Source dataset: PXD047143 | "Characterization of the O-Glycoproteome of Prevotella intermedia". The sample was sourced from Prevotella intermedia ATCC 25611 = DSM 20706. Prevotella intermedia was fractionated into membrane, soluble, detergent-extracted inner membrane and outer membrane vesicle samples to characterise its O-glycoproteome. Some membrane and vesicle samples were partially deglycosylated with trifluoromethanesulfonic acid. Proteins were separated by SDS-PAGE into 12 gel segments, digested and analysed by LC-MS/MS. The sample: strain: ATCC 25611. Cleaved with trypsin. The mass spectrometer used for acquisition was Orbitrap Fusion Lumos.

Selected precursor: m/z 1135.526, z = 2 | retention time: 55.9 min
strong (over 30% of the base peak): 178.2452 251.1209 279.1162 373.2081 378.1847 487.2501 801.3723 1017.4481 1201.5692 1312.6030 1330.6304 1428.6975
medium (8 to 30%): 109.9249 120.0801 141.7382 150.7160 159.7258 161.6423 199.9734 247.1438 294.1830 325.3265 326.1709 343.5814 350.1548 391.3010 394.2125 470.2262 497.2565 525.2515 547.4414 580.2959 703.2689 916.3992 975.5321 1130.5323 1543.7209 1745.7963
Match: MFVFMADVQALTDNAENPEK, probability 0.99
Calculated monoisotopic mass: 2269.0395 Da
Explained intensity: 67%
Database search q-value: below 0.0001
Residues the ladder does not order: M1-F2, M5-A6, V8-Q9, N14-E16, P18-K20
Peak assignments:
y3 373.2081
y4 487.2501
y7 801.3723
y8 916.3992
y9 1017.4481
y10 1130.5323
y11 1201.5692
y13 1428.6975
y14 1543.7209
y16 1745.7963
b2 279.1162
b3 378.1847
b4 525.2515
y4-NH3 470.2262
y12-NH3 1312.6030
a2 251.1209
a4 497.2565
internal-FV 247.1438
internal-FMA 350.1548
internal-FVF 394.2125
immonium F 120.0801